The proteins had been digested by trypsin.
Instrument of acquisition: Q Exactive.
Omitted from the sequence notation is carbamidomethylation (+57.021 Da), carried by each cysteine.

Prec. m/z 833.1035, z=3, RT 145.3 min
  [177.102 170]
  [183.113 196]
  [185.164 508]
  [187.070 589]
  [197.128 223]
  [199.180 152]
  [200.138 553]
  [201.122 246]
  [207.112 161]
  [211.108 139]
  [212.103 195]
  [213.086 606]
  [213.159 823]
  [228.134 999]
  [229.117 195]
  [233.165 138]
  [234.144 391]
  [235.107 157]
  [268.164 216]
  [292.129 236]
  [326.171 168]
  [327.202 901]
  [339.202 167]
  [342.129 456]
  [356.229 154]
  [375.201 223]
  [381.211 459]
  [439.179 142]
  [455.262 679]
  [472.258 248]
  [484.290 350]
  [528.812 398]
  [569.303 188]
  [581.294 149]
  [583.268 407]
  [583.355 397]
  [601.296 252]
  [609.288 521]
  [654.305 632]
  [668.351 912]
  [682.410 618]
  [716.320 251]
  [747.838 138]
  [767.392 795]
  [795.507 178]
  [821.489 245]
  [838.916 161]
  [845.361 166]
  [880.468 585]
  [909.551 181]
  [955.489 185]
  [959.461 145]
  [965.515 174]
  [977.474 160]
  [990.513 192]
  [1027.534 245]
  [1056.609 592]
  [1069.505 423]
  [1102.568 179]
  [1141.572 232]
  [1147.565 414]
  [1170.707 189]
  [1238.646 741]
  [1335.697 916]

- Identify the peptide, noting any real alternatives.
  NLVQVPGLPDEPPNFLIASDFSK
Probability correct: 99%

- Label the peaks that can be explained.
  185.164 = internal LV-CO, 197.128 = internal VP, 200.138 = a2+, 207.112 = internal FS-CO, 211.108 = b2-NH3+, 212.103 = internal PN, 213.086 = internal PD, 213.159 = internal LV, 228.134 = b2+, 234.144 = y2+, 235.107 = internal FS, 268.164 = internal PGL, 326.171 = internal LPD, 327.202 = b3+, 342.129 = internal PDE, 375.201 = y7-H2O++, 381.211 = y3+, 439.179 = internal PDEP, 455.262 = b4+, 569.303 = internal PPNFL, 583.268 = y5+, 609.288 = internal PGLPDE, 654.305 = y6+, 668.351 = y12++, 767.392 = y7+, 821.489 = b8+, 838.916 = y15++, 880.468 = y8+, 1027.534 = y9+, 1141.572 = y10+, 1238.646 = y11+, 1335.697 = y12+

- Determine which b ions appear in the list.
  b2, b3, b4 and b8.

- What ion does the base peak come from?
  m/z 228.134 is b2+: the first 2 residues (NL), charge 1+.

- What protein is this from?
  HIP1 (MEDL_4598, A0A8S3Q318), residues 248 to 270.